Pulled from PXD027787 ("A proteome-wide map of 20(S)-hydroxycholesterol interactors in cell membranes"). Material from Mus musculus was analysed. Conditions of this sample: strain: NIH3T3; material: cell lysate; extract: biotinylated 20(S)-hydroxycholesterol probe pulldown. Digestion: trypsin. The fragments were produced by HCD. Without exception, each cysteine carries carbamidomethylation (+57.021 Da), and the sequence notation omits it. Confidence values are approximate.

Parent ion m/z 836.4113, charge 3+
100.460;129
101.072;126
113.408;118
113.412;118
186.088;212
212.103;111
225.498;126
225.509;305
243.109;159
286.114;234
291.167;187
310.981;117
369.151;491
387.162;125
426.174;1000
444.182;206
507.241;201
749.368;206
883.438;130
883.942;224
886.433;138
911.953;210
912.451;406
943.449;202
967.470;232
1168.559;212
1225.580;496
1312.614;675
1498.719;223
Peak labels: 291.167 (y(3)), 507.241 (y(5)), 749.368 (y(7)), 886.433 (y(8)), 943.449 (y(9)), 1168.559 (y(11)), 1225.580 (y(12)), 1312.614 (y(13)), 1498.719 (y(15)), 883.438 (y(18)^2), 911.953 (y(19)^2), 286.114 (b(3)), 387.162 (b(4)), 444.182 (b(5)), 967.470 (y(20)-NH3^2), 369.151 (b(4)-H2O), 426.174 (b(5)-H2O), 186.088 (internal-GQ), 212.103 (internal-GPG), 101.072 (imm Q), 883.942 (y(18)^2+i), 912.451 (y(19)^2+i)
Peptide candidates:
#1 (+43.01)-GGQTGLQGPGLSVSGPQGHLESESGK [probable]
Modified residues: carbamylation on the N-terminus
Calculated mass: 2506.2048 Da
Error: +2.9 ppm
Bond coverage: 14 of 25
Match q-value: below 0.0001
Source protein: AHNAK nucleoprotein (Ahnak, E9Q616)
Measured neutral mass: 2506.212 Da
Order not fixed by the main ion series: G1-Q3, L6-Q7, P9-L11, S12-V13, P16-Q17, L20-E21, S22-E23, S24-K26